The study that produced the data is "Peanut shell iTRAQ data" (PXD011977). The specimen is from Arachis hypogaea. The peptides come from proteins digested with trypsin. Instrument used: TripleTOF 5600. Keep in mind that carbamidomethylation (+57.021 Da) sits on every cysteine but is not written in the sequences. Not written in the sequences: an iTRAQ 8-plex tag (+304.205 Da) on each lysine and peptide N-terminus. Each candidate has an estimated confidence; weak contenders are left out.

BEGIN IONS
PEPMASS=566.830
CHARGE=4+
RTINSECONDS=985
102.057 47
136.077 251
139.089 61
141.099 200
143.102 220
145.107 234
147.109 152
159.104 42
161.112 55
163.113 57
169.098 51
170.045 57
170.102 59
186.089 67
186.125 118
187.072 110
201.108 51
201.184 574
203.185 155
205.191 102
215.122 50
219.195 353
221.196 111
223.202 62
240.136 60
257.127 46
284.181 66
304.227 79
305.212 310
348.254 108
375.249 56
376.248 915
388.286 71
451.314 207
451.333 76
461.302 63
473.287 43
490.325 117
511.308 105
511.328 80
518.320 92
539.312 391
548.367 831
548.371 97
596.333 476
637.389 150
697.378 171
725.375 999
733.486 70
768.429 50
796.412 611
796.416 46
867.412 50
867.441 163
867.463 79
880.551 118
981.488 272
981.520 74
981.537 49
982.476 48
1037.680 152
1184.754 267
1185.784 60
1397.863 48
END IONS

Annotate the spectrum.
451.314 = y1, 548.371 = y2, 1037.680 = y4, 1184.754 = y5, 1397.863 = y7, 376.248 = b1, 539.312 = b2, 596.333 = b3, 725.375 = b4, 796.416 = b5, 867.441 = b6, 981.488 = b7, 348.254 = a1, 511.308 = a2, 697.378 = a4, 187.072 = internal GE, 490.325 = internal GK, 136.077 = imm Y, 305.212 = whole tag

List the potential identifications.
AYGEAANVFGKPK (99%)